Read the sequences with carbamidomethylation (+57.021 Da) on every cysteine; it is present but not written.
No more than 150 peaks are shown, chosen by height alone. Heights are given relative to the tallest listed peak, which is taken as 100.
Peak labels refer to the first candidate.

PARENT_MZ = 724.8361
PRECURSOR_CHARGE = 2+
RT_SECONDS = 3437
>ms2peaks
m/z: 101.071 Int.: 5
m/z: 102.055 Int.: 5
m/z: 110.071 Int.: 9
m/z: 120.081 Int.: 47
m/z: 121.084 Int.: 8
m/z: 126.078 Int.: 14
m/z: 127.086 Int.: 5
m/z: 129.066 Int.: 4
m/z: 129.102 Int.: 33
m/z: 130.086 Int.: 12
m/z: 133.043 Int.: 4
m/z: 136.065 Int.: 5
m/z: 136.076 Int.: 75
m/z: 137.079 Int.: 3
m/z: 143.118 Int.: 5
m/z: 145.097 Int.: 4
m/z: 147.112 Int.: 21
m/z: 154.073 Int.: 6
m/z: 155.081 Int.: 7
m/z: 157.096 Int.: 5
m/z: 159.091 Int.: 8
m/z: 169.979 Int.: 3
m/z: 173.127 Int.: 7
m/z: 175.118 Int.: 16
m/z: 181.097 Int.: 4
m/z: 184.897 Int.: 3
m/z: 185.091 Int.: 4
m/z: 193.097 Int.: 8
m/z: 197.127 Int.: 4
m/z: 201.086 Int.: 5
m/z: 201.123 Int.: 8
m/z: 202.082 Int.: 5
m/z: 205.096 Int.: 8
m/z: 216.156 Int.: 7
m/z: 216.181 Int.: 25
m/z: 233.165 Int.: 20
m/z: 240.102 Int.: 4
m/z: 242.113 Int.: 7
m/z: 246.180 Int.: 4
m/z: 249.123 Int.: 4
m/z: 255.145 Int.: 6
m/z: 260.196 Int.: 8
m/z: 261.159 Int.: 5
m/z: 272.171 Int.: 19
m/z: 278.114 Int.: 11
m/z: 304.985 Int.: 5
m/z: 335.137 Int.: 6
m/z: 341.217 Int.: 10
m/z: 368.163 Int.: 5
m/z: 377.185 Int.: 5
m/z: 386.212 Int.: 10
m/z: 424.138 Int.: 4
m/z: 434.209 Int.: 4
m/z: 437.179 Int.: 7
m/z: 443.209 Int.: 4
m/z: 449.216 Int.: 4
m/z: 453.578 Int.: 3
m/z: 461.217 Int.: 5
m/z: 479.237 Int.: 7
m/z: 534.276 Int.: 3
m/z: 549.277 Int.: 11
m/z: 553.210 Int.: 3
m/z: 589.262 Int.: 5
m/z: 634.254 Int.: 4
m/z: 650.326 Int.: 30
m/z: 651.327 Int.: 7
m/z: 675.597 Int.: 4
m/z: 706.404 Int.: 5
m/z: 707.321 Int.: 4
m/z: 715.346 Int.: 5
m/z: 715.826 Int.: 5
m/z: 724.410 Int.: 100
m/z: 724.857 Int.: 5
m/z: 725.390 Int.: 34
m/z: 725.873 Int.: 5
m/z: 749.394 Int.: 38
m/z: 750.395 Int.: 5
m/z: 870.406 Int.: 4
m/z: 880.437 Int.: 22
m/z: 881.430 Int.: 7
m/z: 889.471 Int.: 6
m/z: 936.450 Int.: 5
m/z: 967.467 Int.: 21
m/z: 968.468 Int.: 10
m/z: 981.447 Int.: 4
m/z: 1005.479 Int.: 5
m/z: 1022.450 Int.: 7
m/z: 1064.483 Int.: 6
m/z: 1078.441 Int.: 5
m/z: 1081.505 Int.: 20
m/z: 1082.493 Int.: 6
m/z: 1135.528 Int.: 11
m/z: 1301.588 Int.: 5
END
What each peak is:
175.118,y1 +R
272.171,y2 +P
386.212,y3 +N
549.277,y4 +Y
650.326,y5 +T
749.394,y6 +V
880.437,y7 +M
967.467,y8 +S
1081.505,y9 +N
1301.588,y11 +GY
205.096,b2 +FG
368.163,b3 +Y
255.145,y2-NH3
1064.483,y9-NH3
715.826,precursor-H2O(2+)
173.127,internal VT-CO
201.123,internal VT
202.082,internal NS
278.114,internal YN
335.137,internal GYN
120.081,imm. F
136.076,imm. Y
121.084,imm. F M+1
137.079,imm. Y M+1
651.327,y5 M+1
750.395,y6 M+1
968.468,y8 M+1
Peptide matches:
1) FGYNSMVTYNPR (confidence 99%)
Formula: C65H93N17O19S
Theoretical neutral mass: 1447.6554 Da
Explained intensity: 42%
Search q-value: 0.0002

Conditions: Cleaved with trypsin. Instrument = Q Exactive HF-X; fragmentation = HCD.